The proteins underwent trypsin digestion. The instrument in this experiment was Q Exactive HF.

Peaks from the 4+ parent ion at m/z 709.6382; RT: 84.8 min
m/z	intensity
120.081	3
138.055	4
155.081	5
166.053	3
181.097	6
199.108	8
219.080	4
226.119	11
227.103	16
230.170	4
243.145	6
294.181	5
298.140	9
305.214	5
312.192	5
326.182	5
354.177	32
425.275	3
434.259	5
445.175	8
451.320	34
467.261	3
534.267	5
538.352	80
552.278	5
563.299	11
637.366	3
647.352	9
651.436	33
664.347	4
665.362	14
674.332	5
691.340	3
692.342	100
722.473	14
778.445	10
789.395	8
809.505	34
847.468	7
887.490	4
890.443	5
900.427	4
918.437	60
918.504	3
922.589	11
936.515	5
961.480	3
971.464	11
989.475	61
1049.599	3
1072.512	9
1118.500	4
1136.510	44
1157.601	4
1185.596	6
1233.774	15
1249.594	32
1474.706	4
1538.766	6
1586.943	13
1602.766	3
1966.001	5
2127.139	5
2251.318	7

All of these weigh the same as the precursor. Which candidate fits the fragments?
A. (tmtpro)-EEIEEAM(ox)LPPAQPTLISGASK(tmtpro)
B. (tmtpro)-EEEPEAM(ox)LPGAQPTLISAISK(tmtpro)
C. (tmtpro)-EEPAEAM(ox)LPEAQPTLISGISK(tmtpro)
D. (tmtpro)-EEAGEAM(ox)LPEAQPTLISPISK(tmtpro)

(B)

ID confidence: 99%
Peak annotations: [(155.081, "int PG"), (181.097, "int PT-18"), (199.108, "int PT"), (219.080, "int AM(ox)"), (226.119, "int QP"), (227.103, "int EP"), (294.181, "int PTL-18"), (298.140, "int PEA"), (305.214, "whole tag"), (312.192, "int PTL"), (354.177, "int PGAQ"), (425.275, "int PTLI"), (434.259, "b1"), (445.175, "int PEAM(ox)"), (451.320, "y1"), (538.352, "y2"), (552.278, "int PGAQPT"), (563.299, "b2"), (651.436, "y3"), (664.347, "a3"), (674.332, "b3-18"), (692.342, "b3"), (722.473, "y4"), (789.395, "b4"), (809.505, "y5"), (890.443, "a5"), (900.427, "b5-18"), (918.437, "b5"), (922.589, "y6"), (961.480, "a6"), (971.464, "b6-18"), (989.475, "b6"), (1072.512, "b7-64"), (1118.500, "b7-18"), (1136.510, "b7"), (1185.596, "b8-64"), (1233.774, "y9"), (1249.594, "b8"), (1474.706, "b11"), (1538.766, "b12-64"), (1586.943, "y13"), (1602.766, "b12")]